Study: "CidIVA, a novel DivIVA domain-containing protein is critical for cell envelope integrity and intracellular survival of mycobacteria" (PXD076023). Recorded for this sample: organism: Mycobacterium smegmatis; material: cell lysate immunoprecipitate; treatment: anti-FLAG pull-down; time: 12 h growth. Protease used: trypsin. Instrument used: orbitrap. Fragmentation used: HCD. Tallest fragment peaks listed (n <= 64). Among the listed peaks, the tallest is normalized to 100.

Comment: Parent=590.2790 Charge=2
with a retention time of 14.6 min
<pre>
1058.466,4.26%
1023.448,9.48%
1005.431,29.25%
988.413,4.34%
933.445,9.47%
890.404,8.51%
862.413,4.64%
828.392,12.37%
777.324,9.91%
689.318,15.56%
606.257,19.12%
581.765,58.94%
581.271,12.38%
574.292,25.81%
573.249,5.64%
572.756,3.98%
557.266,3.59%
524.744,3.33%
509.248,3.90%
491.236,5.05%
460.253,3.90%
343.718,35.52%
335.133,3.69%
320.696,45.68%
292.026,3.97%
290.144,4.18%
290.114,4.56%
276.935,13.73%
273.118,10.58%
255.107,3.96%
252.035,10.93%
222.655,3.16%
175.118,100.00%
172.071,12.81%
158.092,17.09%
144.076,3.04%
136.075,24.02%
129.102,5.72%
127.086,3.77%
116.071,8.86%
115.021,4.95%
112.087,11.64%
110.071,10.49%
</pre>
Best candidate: NGYRDNGLDR
Confidence: 0.99
Modified residues: none
Elemental formula: C47H74N18O18
Calculated mass: 1178.5428 Da
Intensity explained: 68%
Bonds covered: 8 of 9
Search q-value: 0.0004
Neutral mass: 1178.543 Da
Order not shown by the fragments: N1-G2
Fragment annotation:
<pre>
1058.466,4.26% [?]
1023.448,9.48% [?]
1005.431,29.25% [b(9)]
988.413,4.34% [b(9)-NH3]
933.445,9.47% [?]
890.404,8.51% [b(8)]
862.413,4.64% [a(8)]
828.392,12.37% [y(7)-NH3]
777.324,9.91% [b(7)]
689.318,15.56% [y(6)]
606.257,19.12% [b(5)]
581.765,58.94% [prec-NH3++]
581.271,12.38% [prec-H2O++]
574.292,25.81% [y(5)]
573.249,5.64% [?]
572.756,3.98% [?]
557.266,3.59% [y(5)-NH3]
524.744,3.33% [y(9)-NH3++]
509.248,3.90% [?]
491.236,5.05% [b(4)]
460.253,3.90% [y(4)]
343.718,35.52% [?]
335.133,3.69% [b(3)]
320.696,45.68% [?]
292.026,3.97% [?]
290.144,4.18% [y(2)]
290.114,4.56% [?]
276.935,13.73% [?]
273.118,10.58% [y(2)-NH3]
255.107,3.96% [?]
252.035,10.93% [?]
222.655,3.16% [?]
175.118,100.00% [y(1)]
172.071,12.81% [b(2)]
158.092,17.09% [y(1)-NH3]
144.076,3.04% [a(2)]
136.075,24.02% [Y immonium]
129.102,5.72% [?]
127.086,3.77% [?]
116.071,8.86% [?]
115.021,4.95% [?]
112.087,11.64% [R-NH3 immonium]
110.071,10.49% [?]
</pre>